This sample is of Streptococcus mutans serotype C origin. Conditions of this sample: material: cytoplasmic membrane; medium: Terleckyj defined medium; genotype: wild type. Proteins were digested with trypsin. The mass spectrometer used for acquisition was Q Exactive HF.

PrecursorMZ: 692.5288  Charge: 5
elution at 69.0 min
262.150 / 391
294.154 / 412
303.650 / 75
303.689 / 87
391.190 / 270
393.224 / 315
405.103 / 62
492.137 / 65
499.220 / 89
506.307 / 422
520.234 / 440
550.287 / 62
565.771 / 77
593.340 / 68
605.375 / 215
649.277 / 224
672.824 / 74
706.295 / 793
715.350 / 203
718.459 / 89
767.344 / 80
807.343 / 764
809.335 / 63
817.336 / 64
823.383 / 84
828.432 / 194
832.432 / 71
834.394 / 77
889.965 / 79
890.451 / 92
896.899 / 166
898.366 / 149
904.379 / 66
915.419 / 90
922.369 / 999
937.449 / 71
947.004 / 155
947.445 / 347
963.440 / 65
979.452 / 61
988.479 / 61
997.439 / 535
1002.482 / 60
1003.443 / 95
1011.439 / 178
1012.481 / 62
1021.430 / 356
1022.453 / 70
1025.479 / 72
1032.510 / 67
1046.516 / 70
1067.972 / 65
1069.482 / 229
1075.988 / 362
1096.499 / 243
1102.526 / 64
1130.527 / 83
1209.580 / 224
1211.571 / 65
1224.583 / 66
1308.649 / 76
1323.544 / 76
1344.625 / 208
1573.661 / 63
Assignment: LVVGHVLSC(+57.02)EDVPETHLHLC(+71.04)QVDTGEEESR (prob. 70%)
Labelled peaks:
922.369: y8+
706.295: y6+
807.343: y7+
520.234: y4+
506.307: b5+
294.154: VGH internal
262.150: y2+
1075.988: y18++
1021.430: y9+
393.224: VVGH internal
391.190: y3+
649.277: y5+
1209.580: b11+
605.375: b6+
715.350: PETHLH internal
1003.443: y9-H2O+
718.459: b7+
1323.544: y11+
1308.649: b12+
937.449: b25+++
492.137: SC(+57.02)ED internal
1573.661: y13+
405.103: C(+57.02)ED internal